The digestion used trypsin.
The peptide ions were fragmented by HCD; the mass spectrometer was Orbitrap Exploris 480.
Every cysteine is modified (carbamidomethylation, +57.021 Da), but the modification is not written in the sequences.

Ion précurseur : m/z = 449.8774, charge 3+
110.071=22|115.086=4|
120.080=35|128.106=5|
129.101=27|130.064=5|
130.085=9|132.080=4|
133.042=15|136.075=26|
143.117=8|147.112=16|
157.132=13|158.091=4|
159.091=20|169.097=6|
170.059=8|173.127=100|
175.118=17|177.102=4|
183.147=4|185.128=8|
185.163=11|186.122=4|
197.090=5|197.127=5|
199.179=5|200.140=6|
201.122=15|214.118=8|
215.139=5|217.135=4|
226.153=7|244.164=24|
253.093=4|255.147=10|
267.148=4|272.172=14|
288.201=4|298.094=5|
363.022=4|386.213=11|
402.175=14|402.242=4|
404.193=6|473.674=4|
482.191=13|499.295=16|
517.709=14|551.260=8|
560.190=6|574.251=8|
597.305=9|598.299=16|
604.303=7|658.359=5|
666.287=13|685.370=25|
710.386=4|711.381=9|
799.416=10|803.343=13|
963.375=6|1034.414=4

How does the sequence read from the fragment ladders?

The precursor at m/z 449.8774 with charge 3+ has a neutral mass of 1346.610 Da.

The y ions, taken from the C-terminus, build up from water plus a proton (19.018):
y1 147.112: +128.094 = K
y2 244.164: +97.052 = P
y3 404.193: +160.029 = C(+57.02)
y4 551.260: +147.067 = F
y5 666.287: +115.027 = D
y6 803.343: +137.056 = H
y7 963.375: +160.032 = C(+57.02)
y8 1034.414: +71.039 = A
Remainder from the last y ion to MH+: 313.20 = a gap, left open

Partial sequence: [313.20]ACHDFCPK.

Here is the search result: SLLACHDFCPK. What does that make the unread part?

Gap 313.20 -> SLL (313.200)
The whole peptide comes to 1346.611 Da, against 1346.610 measured.

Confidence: 0.99
Peak identities:
  110.071 H immonium
  120.080 F immonium
  129.101 y_1-18
  130.085 y_1-17
  133.042 C(cam) immonium
  147.112 y_1
  157.132 internal-LA-28
  173.127 a_2
  185.128 internal-LA
  201.122 b_2
  226.153 y_2-18
  244.164 y_2
  253.093 internal-HD
  298.094 internal-CH
  402.175 y_6(2+)
  404.193 y_3
  473.674 y_7-17(2+)
  482.191 y_7(2+)
  517.709 y_8(2+)
  551.260 y_4
  560.190 internal-CHDF
  574.251 y_9(2+)
  666.287 y_5
  803.343 y_6
  963.375 y_7
  1034.414 y_8